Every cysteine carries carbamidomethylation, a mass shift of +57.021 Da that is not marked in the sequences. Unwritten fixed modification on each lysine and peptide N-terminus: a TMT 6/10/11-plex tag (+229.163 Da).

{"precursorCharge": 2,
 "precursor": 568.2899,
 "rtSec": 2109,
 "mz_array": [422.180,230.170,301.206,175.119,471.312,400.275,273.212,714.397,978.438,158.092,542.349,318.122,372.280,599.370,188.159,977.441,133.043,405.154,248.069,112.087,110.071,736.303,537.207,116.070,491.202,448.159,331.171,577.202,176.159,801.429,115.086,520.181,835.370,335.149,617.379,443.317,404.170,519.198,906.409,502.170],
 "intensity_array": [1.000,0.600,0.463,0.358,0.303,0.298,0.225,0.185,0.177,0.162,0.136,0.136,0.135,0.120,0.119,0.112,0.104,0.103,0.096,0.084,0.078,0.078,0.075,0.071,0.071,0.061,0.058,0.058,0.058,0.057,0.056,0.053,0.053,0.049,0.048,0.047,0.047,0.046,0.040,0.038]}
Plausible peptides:
1. AVAAGN[+0.9840]SCR (almost certain)
Mods: deamidation on N6
Calculated monoisotopic mass: 1134.5654 Da
Mass error: -0.2 ppm
Intensity explained: 84%
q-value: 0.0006
Identified fragments:
mz,ion
422.180,y3
230.170,cleaved tag
301.206,b1
175.119,y1
471.312,b3
400.275,b2
273.212,a1
714.397,b6
158.092,y1-NH3
542.349,b4
318.122,y2-NH3
372.280,a2
599.370,b5
133.043,imm. C(cam)
405.154,y3-NH3
248.069,int(SC)
112.087,imm. R-NH3
736.303,y7
537.207,y4
577.202,y5-NH3
801.429,b7
520.181,y4-NH3
835.370,y8
335.149,y2
443.317,a3
404.170,y3-H2O
519.198,y4-H2O

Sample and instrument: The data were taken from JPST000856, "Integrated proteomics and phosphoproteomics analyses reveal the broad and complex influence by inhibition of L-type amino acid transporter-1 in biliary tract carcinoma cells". Source species: Homo sapiens. Conditions of this sample: strain: KKU-100; material: biliary tract cancer cells; extract: whole proteome. The digest was prepared with trypsin. Analysis was carried out on Q Exactive.